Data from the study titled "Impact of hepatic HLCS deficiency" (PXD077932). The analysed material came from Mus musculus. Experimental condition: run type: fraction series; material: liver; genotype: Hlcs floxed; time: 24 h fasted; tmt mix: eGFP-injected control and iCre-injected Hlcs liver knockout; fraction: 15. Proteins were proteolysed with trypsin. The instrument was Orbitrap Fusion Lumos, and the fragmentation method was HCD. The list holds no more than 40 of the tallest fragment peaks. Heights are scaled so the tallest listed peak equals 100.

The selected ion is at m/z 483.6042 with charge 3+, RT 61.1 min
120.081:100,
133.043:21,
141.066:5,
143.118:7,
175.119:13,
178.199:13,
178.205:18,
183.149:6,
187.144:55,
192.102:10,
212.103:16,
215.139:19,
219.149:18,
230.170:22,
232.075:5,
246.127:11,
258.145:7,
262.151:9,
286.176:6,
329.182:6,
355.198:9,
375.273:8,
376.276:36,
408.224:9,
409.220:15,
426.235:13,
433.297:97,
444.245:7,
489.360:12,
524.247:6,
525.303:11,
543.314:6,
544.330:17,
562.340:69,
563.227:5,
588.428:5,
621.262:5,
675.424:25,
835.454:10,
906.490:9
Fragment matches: y1 +K[TMT6plex] (376.276); y2 +G (433.297); y3 +E (562.340); y4 +L (675.424); y5 +C[Carbamidomethyl] (835.454); y6 +A (906.490); b2 +TL (215.139); b3 +A (286.176); b5 +SA (444.245); b6 +V (543.314); y3-H2O (544.330); b4-H2O (355.198); b5-H2O (426.235); b6-H2O (525.303); a2 (187.144); internal AC[Carbamidomethyl] (232.075); internal SAV (258.145); internal ASAV (329.182); immonium C(cam) (133.043); whole tag (230.170)
Top candidate: TLASAVAC[Carbamidomethyl]LEGK[TMT6plex] (high, 99%)
Molecular formula: C59[13C]4H110N15[15N]O20S; Calculated monoisotopic mass: 1447.7908 Da; Precursor mass error: +0.0 ppm; Intensity explained: 61%; Backbone bonds with an ion: 9 of 11; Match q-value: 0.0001; Protein's organism: Mus musculus; Order taken from the database: T1-L2, S4-A5